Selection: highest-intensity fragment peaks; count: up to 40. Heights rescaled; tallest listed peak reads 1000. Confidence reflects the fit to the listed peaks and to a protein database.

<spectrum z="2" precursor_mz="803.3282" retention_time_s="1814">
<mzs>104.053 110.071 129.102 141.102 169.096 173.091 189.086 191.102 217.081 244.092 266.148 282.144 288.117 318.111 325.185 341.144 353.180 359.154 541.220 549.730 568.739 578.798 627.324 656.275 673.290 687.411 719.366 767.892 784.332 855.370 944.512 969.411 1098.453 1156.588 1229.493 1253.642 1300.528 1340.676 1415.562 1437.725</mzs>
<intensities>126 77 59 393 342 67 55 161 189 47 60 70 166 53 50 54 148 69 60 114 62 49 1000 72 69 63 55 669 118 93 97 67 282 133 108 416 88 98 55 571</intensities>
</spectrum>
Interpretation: AGNFEHQANEMADTA (0.99)
Calculated monoisotopic mass: 1604.6525 Da
Explained intensity: 27%
Bond coverage: 8 of 14
Protein match: Vinculin (LOC116293823, A0A6P8HPZ5)
Residues: 519-533
Cleavage: one end was not made by the enzyme
Peak assignments:
| m/z | ion |
|---|---|
| 104.053 | imm. M |
| 110.071 | imm. H |
| 173.091 | y2-18 |
| 191.102 | y2 |
| 288.117 | y3-18 |
| 318.111 | int. MAD |
| 359.154 | y4-18 |
| 541.220 | b10-17(2+) |
| 549.730 | b10(2+) |
| 656.275 | b6 |
| 784.332 | b7 |
| 855.370 | b8 |
| 969.411 | b9 |
| 1098.453 | b10 |
| 1229.493 | b11 |
| 1300.528 | b12 |
| 1415.562 | b13 |

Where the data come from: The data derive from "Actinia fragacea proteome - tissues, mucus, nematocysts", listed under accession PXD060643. Derived from Actinia fragacea. Enzyme: trypsin. Acquisition: HCD on Q Exactive HF.